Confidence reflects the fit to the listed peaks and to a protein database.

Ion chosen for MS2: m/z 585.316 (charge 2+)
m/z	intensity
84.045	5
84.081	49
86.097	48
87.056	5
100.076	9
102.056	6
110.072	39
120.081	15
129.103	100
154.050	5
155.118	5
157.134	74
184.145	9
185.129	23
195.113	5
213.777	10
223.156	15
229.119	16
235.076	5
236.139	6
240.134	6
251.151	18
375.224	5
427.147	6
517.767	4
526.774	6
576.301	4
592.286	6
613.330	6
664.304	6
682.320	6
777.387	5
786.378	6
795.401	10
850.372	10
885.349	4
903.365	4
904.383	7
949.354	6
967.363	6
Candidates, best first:
* HLQDSTLKEV (0.90)
Modified residues: none
Elemental formula: C50H84N14O18
Monoisotopic mass: 1168.6088 Da
Intensity explained: 43%
Bonds covered: 4 of 9
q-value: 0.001
From protein: Biotin--protein ligase (HLCS, P50747)
Organism: Homo sapiens
Residues the ladder does not order: H1-L2, Q3-T6, K8-E9
Annotated peaks: 84.05 imm. E-H2O | 84.08 imm. K-NH3 | 86.10 imm. L/I | 100.08 y1-H2O | 102.06 imm. E | 110.07 imm. H | 223.16 a2 | 229.12 y2-H2O | 251.15 b2 | 375.22 y3 | 517.77 b9-H2O²⁺ | 526.77 b9²⁺ | 664.30 b6-H2O | 682.32 b6 | 777.39 b7-H2O | 795.40 b7

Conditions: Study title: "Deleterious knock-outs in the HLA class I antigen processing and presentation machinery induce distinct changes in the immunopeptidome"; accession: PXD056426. The sample derives from Homo sapiens. The peptides under study were measured in the absence of a protease digestion step. How were the spectra acquired? On Q Exactive HF, using HCD.